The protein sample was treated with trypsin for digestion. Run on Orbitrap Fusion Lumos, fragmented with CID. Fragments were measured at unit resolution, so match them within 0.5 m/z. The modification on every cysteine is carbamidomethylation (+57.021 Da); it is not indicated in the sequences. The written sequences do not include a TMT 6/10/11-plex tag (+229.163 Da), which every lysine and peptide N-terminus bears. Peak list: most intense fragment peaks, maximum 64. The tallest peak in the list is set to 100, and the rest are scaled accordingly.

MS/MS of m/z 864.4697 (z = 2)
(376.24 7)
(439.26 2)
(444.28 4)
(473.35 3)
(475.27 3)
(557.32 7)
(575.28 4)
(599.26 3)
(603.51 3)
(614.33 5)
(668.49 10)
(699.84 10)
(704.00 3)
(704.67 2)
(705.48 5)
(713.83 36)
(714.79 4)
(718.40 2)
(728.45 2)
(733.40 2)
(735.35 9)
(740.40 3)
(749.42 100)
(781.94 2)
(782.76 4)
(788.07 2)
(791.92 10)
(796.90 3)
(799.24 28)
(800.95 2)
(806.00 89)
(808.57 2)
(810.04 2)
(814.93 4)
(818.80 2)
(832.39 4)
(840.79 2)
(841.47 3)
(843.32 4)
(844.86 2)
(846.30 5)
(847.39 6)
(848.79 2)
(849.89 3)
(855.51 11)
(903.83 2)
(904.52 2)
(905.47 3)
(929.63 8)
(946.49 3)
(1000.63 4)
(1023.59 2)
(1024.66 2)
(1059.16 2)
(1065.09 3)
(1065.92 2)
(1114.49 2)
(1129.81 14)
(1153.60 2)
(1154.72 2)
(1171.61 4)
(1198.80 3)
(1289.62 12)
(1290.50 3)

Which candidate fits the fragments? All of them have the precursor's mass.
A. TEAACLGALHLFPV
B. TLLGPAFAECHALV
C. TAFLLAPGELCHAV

B fits best. How many b and y ions does each candidate match? 5 for A, 20 for B and 7 for C.

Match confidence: 99%
Assignments:
  439.26 y4
  444.28 b2
  557.32 b3
  599.26 y5
  614.33 b4
  699.84 y13^2
  713.83 b11^2
  728.45 y6
  749.42 b12^2
  799.24 y7
  806.00 b13^2
  855.51 precursor-H2O^2
  929.63 b7
  946.49 y8
  1000.63 b8
  1114.49 y10
  1129.81 b9
  1153.60 y11-H2O
  1154.72 y11-H2O 13C
  1171.61 y11
  1289.62 b10
  1290.50 b10 13C